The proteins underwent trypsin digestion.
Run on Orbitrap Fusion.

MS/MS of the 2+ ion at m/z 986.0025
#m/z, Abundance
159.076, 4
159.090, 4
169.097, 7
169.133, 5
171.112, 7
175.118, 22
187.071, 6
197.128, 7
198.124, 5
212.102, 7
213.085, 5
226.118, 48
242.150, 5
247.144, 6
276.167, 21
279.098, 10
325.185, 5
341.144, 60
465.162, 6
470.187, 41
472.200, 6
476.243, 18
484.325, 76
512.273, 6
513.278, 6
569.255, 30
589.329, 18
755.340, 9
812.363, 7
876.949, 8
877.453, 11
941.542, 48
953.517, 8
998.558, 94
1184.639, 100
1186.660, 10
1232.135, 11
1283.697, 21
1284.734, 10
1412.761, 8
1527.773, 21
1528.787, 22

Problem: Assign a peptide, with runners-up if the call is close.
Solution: {"AFPQDEVWGPAAIIAETR": "confident, 99%"}

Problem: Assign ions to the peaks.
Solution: 1184.639 -> y11, 998.558 -> y10, 341.144 -> int. PQD, 941.542 -> y9, 226.118 -> int. PQ, 470.187 -> int. PQDE, 569.255 -> int. PQDEV, 175.118 -> y1, 1528.787 -> y14 iso1, 1283.697 -> y12, 1527.773 -> y14, 276.167 -> y2, 589.329 -> y5, 476.243 -> y4, 877.453 -> y16²⁺ iso1, 876.949 -> y16²⁺, 1412.761 -> y13, 169.097 -> int. PA, 472.200 -> int. QDEV, 198.124 -> int. PQ-CO, 159.090 -> Imm-W

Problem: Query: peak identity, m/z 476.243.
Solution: The peak at m/z 476.243 is the ion y4, which here means the last 4 residues (AETR), charge 1+.